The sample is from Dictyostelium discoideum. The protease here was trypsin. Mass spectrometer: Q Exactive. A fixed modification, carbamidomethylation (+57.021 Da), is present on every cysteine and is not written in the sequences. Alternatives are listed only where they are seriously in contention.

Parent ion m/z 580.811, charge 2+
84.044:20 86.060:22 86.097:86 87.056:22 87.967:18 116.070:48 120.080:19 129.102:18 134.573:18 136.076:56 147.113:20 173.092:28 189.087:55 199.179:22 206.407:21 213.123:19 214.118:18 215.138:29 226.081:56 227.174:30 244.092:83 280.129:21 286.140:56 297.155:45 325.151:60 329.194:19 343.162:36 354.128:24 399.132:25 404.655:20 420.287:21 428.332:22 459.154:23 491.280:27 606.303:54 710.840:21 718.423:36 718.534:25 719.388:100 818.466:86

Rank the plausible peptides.
ENVVLDSSVAK
Probability correct: 0.99

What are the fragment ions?
imm. E-H2O	84.044
imm. L/I	86.097
imm. N	87.056
y1-H2O	129.102
y1	147.113
NV internal	214.118
b2-H2O	226.081
b2	244.092
b3-H2O	325.151
b3	343.162
y5	491.280
y6	606.303
y7	719.388
y8	818.466